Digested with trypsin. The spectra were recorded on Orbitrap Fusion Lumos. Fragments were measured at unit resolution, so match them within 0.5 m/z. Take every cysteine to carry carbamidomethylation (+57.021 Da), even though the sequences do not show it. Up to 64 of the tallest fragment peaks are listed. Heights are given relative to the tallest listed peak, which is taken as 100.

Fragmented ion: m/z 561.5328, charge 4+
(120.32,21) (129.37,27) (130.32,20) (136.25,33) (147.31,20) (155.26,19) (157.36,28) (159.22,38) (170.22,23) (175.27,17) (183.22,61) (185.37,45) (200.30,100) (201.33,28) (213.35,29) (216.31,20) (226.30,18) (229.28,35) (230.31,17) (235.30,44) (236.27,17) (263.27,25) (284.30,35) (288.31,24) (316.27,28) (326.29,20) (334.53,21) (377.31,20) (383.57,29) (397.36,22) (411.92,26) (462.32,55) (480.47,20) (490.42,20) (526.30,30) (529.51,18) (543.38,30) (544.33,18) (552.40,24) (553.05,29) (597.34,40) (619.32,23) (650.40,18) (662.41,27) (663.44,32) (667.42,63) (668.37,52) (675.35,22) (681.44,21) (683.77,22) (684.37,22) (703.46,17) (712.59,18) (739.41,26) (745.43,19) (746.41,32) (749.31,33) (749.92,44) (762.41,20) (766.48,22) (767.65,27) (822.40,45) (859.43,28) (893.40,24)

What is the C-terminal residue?
Lysine (K).

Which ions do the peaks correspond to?
136.25  imm(Y)
147.31  y1
159.22  imm(W)
284.30  y2
288.31  a2
316.27  b2
334.53  y6²⁺
619.32  y11²⁺
667.42  y6
675.35  b5-NH3
712.59  y13²⁺
739.41  b12²⁺
766.48  y7

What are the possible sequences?
WEYNVQEGKEDVVGNIVHK - confident

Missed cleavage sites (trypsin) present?
1 (after K9).